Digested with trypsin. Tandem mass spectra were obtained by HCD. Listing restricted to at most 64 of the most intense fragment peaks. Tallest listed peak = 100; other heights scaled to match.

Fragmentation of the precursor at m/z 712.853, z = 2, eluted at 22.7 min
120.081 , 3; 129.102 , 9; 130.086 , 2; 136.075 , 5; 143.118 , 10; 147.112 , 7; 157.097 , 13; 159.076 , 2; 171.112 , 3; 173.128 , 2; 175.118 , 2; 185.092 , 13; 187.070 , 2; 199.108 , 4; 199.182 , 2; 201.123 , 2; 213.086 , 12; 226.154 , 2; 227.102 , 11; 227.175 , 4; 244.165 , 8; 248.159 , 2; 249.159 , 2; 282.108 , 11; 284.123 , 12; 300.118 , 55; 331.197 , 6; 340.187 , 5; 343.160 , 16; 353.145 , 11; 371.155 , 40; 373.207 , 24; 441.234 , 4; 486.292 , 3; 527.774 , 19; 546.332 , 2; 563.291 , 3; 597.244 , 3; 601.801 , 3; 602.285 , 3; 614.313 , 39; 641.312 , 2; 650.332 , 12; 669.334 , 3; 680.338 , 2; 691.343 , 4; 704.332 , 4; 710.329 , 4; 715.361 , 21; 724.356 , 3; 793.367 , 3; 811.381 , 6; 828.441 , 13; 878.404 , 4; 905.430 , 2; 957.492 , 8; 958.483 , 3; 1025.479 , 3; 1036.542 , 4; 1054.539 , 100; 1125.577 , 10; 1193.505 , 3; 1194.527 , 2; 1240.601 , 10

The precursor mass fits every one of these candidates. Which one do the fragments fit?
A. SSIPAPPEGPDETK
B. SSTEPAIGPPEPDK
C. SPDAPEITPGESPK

Select C (SPDAPEITPGESPK). b and y ions that find a matching peak: 3 for A, 2 for B and 19 for C.

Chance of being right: 90%
Fragment matches:
147.112	y1
244.165	y2
331.197	y3
614.313	y6
715.361	y7
828.441	y8
957.492	y9
1054.539	y10
527.774	y10 2+
1125.577	y11
563.291	y11 2+
1240.601	y12
669.334	y13 2+
185.092	b2
300.118	b3
371.155	b4
597.244	b6
710.329	b7
811.381	b8
129.102	y1-H2O
130.086	y1-NH3
226.154	y2-H2O
282.108	b3-H2O
353.145	b4-H2O
793.367	b8-H2O
157.097	a2
343.160	a4
704.332	p-NH3 2+
159.076	int. DA-CO
171.112	int. TP-CO
187.070	int. DA
199.108	int. TP
213.086	int. PD
227.102	int. PE
284.123	int. PDA
340.187	int. PEI
441.234	int. PEIT